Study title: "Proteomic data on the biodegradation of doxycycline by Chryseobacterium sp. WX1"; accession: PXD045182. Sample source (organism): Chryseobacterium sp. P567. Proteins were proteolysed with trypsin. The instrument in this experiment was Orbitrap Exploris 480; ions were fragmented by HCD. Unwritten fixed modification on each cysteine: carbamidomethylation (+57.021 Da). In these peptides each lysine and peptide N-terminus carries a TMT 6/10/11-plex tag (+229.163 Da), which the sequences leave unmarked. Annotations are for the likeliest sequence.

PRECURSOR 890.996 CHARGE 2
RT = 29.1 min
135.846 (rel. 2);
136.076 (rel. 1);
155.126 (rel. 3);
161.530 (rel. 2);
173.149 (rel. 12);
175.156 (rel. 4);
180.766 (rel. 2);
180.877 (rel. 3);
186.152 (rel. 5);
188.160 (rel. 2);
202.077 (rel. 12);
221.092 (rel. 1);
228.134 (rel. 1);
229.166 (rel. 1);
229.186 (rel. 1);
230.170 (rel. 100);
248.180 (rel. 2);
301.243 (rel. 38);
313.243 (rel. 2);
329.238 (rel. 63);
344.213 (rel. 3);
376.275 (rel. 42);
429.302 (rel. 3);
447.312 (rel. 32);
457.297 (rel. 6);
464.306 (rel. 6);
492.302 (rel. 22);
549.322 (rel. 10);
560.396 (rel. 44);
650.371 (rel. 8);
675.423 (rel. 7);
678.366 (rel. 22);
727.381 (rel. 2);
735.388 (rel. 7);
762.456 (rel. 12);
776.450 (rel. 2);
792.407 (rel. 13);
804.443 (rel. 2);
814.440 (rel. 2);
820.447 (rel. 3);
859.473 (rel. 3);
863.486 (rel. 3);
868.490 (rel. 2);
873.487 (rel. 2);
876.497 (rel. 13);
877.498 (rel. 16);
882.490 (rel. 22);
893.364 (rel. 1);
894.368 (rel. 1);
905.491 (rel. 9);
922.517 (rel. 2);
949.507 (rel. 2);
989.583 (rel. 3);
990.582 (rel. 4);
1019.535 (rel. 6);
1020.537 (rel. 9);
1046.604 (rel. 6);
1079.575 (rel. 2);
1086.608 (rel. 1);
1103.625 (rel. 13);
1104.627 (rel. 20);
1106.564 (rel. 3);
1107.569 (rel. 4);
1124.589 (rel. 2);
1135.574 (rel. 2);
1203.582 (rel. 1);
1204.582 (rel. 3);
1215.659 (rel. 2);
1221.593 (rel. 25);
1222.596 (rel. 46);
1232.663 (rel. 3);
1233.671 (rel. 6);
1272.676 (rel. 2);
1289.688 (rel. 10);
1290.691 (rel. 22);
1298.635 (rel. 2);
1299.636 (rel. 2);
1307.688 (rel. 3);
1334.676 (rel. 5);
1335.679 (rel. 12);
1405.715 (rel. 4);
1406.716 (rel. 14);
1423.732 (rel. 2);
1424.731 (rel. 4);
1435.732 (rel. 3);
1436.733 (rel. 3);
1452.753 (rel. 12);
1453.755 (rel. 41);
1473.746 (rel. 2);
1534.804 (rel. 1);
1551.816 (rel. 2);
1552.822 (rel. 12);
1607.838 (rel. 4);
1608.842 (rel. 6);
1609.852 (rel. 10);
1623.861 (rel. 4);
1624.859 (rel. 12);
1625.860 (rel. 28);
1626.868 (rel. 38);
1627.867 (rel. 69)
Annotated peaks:
136.076  imm(Y)
221.092  internal-YG
228.134  internal-LN
230.170  cleaved tag
301.243  a1+
329.238  b1+
376.275  y1+
429.302  y2-H2O+
447.312  y2+
464.306  a2+
492.302  b2+
549.322  b3+
560.396  y3+
650.371  a4+
675.423  y4+
678.366  b4+
735.388  b5+
762.456  y5+
792.407  b6+
859.473  y6-NH3+
876.497  y6+
877.498  a7+
882.490  precursor-NH3++
905.491  b7+
989.583  y7+
1019.535  b8+
1046.604  y8+
1086.608  y9-NH3+
1103.625  y9+
1106.564  b9+
1203.582  b10-H2O+
1221.593  b10+
1232.663  y10+
1289.688  y11+
1334.676  b11+
1405.715  b12+
1435.732  y12-NH3+
1436.733  y12-NH3+ iso1
1452.753  y12+
Candidate: VYGEGGLNSDIAK, very high
Explained intensity: 56%
Bond coverage: 12 of 12
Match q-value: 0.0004
Source protein: TlpA family protein disulfide reductase (EU348_02095, A0A411DI17)
Protein positions: 420-432
Measured neutral mass: 1779.977 Da
Termini: one end was not made by the enzyme